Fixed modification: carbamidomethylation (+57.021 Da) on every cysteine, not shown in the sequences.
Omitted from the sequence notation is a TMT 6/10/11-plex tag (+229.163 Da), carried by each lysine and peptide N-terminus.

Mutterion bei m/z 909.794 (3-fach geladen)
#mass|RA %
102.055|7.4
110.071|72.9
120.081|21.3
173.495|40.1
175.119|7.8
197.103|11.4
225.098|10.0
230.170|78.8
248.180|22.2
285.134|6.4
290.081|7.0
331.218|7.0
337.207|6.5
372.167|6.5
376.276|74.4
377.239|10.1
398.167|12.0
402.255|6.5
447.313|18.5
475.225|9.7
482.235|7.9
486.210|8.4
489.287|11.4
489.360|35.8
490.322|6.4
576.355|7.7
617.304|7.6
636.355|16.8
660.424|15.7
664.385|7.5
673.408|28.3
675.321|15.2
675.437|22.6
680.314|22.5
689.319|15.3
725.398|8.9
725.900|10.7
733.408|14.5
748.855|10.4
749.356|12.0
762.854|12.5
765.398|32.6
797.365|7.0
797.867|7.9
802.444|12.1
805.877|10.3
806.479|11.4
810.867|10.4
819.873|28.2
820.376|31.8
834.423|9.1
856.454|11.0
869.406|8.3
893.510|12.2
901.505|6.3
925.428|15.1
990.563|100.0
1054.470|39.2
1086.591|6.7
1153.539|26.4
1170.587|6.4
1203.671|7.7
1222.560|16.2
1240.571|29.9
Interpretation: TASFECEVSHFNVPSMWLK (confident)
Modified residues: only the fixed ones | Calculated mass: 2726.3602 Da | Bonds covered: 18 of 18 | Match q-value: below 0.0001
Annotated peaks: y1 +K 376.276, y2 +L 489.360, y3 +W 675.437, y4 +M 806.479, y5 +S 893.510, y6 +P 990.563, y8 +NV 1203.671, b1 +T 331.218, b2 +A 402.255, b3 +S 489.287, b4 +F 636.355, b5 +E 765.398, b6 +C 925.428, b7 +E 1054.470, b8 +V 1153.539, b9 +S 1240.571, b10^2+ +H 689.319, b11^2+ +F 762.854, b12^2+ +N 819.873, b13^2+ +V 869.406, b9-H2O 1222.560, b10-H2O^2+ 680.314, b12-H2O^2+ 810.867, SH-CO internal 197.103, SH internal 225.098, HF internal 285.134, EC internal 290.081, SHF internal 372.167, SHFN internal 486.210, Imm-E 102.055, Imm-H 110.071, Imm-F 120.081, intact tag 230.170, b12^2+ M+1 820.376

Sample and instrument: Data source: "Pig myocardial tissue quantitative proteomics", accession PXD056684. Organism: Sus scrofa domesticus. Experimental condition: strain: Large White; material: myocardial tissue. Cleavage enzyme: trypsin. The mass spectrometer used was Orbitrap Fusion, with HCD as the fragmentation method.